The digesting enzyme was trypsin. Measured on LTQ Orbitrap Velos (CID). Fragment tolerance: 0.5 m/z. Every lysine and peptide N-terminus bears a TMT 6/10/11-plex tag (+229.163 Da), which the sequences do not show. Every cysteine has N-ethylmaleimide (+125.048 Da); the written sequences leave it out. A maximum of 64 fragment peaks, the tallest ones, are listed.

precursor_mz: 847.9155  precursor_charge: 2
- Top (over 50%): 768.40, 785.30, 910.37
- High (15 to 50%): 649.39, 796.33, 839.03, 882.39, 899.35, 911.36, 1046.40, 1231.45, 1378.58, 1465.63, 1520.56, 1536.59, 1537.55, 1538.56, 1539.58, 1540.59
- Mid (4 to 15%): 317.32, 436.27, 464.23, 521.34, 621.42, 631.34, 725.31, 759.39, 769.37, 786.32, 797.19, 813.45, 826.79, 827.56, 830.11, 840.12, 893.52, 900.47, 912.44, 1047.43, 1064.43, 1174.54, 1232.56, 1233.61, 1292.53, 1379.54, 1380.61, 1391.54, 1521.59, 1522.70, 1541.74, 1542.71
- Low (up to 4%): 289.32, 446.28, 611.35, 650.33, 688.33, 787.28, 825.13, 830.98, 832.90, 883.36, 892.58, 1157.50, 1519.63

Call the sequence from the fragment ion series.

At charge 2+, a precursor m/z of 847.9155 gives a neutral mass of 1693.816 Da.

y ladder (C-terminus first), start = water + proton (19.018):
y? 688.33: +669.31 = residues left unassigned
y? 785.30: +96.97 = P
y? 899.35: +114.05 = N
y? 1046.40: +147.05 = F
y? 1174.54: +128.14 = Q
y? 1231.45: +56.91 = G
y? 1378.58: +147.13 = F
Difference between MH+ and the last y ion: 316.24 = S with the terminal +229.16

b ladder from the N-terminus, baseline proton = 1.007:
b1 317.32: +316.31 = S with the terminal +229.16
b2 464.23: +146.91 = F
b3 521.34: +57.11 = G
b4 649.39: +128.05 = Q
b5 796.33: +146.94 = F
b6 910.37: +114.04 = N
b8 1064.43: +154.06 = possibly G + P (order not shown)
b9 1292.53: +228.10 = C(+125.05)
b10 1391.54: +99.01 = V
b11 1520.56: +129.02 = E
Remaining mass between the last b ion and MH+ - H2O: 156.25 = R

b 1064.43 plus y 688.33 differs from the neutral mass plus two protons by 56.93 = G

Result: SFGQFNPGCVER, 1693.809 Da (calculated).

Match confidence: 99%
Ions assigned:
317.32  b1
436.27  a2
446.28  b2-18
464.23  b2
521.34  b3
621.42  a4
649.39  b4
650.33  b4 M+1
688.33  y5
768.40  a5
785.30  y6
786.32  y6 M+1
796.33  b5
797.19  b5 M+1
839.03  precursor-18(2+)
882.39  a6 or y7-17
893.52  b6-17
899.35  y7
900.47  y7 M+1
910.37  b6
911.36  b6 M+1
1046.40  y8
1064.43  b8
1157.50  y9-17
1174.54  y9
1231.45  y10
1232.56  y10 M+1
1292.53  b9
1378.58  y11
1379.54  y11 M+1
1391.54  b10
1520.56  b11
1521.59  b11 M+1